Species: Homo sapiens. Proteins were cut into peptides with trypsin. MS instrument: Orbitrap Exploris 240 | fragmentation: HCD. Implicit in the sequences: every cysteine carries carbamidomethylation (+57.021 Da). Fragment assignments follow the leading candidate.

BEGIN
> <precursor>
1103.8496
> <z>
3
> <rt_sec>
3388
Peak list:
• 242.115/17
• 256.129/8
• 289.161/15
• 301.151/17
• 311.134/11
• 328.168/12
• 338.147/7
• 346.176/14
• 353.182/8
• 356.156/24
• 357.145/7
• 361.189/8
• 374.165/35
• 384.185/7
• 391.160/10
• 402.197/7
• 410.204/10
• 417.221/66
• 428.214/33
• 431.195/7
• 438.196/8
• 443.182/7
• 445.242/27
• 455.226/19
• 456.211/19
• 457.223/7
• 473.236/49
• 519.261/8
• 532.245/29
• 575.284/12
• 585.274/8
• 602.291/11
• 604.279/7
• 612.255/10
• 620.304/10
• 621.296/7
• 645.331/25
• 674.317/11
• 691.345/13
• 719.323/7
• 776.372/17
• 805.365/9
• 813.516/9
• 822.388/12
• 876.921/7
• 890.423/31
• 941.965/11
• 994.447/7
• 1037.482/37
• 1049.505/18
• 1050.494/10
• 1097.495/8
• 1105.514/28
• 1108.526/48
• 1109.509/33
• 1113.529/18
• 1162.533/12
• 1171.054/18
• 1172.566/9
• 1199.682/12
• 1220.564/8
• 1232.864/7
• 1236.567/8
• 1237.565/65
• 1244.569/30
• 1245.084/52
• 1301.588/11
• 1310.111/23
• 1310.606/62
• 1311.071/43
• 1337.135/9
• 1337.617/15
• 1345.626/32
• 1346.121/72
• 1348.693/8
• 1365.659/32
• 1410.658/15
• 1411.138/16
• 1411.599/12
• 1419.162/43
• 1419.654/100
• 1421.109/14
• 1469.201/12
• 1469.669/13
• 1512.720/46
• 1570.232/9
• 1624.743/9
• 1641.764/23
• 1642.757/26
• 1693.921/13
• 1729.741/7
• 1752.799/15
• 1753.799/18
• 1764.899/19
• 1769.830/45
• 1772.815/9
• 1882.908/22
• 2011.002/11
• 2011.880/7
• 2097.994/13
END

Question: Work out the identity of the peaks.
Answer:
289.161 y(2) +NR
417.221 y(3) +Q
532.245 y(4) +D
645.331 y(5) +I
776.372 y(6) +M
890.423 y(7) +N
1037.482 y(8) +F
1108.526 y(9) +A
1237.565 y(10) +E
1365.659 y(11) +K
1512.720 y(12) +F
1641.764 y(13) +E
1769.830 y(14) +Q
1882.908 y(15) +I
941.965 y(15)^2
2011.002 y(16) +Q
2097.994 y(17) +S
1049.505 y(17)^2
1113.529 y(18)^2 +Q
1171.054 y(19)^2 +D
1244.569 y(20)^2 +F
1310.111 y(21)^2 +M
1345.626 y(22)^2 +A
1419.162 y(23)^2 +F
374.165 b(4)
473.236 b(5) +V
620.304 b(6) +F
691.345 b(7) +A
822.388 b(8) +M
1624.743 y(13)-NH3
1752.799 y(14)-NH3
876.921 y(14)-NH3^2
1162.533 y(19)-NH3^2
1301.588 y(21)-NH3^2
1410.658 y(23)-NH3^2
242.115 b(3)-H2O
356.156 b(4)-H2O
357.145 b(4)-NH3
455.226 b(5)-H2O
456.211 b(5)-NH3
602.291 b(6)-H2O
674.317 b(7)-NH3
805.365 b(8)-NH3
445.242 a(5)
301.151 internal SNV
361.189 internal NVF
391.160 internal FDQ
402.197 internal TSNV
1310.606 y(21)^2 isotope
1346.121 y(22)^2 isotope
1419.654 y(23)^2 isotope
1642.757 y(13) isotope
1753.799 y(14)-NH3 isotope

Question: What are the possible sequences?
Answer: ATSNVFAMFDQSQIQEFKEAFNMIDQNR [99%]

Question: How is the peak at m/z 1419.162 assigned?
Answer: Ion y(23)^2 is the peak at m/z 1419.162: the last 23 residues (FAMFDQSQIQEFKEAFNMIDQNR), charge 2+.

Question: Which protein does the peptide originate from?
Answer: Myosin regulatory light polypeptide 9 (MYL9, P24844), residues 18 to 45; number of other genes with the same peptide: 2.

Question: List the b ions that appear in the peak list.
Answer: b4, b5, b6, b7 and b8.

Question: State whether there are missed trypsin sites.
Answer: Cleavage was missed after K18, for a total of 1.